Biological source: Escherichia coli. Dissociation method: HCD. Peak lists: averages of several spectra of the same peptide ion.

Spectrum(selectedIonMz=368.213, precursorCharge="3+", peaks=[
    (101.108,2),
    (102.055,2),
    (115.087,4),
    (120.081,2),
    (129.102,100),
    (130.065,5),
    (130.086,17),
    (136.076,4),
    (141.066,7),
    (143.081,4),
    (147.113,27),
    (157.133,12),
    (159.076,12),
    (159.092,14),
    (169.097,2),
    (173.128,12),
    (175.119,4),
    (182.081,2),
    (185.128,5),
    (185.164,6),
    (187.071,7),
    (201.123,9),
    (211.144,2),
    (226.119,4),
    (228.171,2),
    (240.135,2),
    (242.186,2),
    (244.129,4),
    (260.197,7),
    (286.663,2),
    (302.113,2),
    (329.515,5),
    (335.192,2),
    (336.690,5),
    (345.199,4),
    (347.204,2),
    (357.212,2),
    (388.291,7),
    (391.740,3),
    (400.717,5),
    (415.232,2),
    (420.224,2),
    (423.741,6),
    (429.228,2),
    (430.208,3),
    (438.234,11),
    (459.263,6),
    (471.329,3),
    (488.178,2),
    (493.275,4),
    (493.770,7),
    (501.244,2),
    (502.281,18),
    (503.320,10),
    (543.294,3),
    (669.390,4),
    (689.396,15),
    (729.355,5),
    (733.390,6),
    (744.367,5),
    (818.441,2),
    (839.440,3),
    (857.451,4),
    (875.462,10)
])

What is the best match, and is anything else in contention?
VKGEWDKIK
Certainty: 0.99
Other possibilities: nothing close

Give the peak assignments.
imm(K) 101.108
imm(E) 102.055
y_1-18 129.102
y_1-17 130.086
y_1 147.113
imm(W) 159.092
b_2-17 211.144
b_2 228.171
y_2-18 242.186
y_2 260.197
y_8^3+ 335.192
y_5-17^2+ 336.690
y_5^2+ 345.199
int. DKI 357.212
y_3 388.291
y_6-18^2+ 400.717
y_7-18^2+ 429.228
int. WDK 430.208
y_7^2+ 438.234
int. GEWD 488.178
y_8-18^2+ 493.275
y_8-17^2+ 493.770
int. KGEW 501.244
y_8^2+ 502.281
y_4 503.320
int. WDKI 543.294
y_5 689.396
y_6 818.441
y_7-18 857.451
y_7 875.462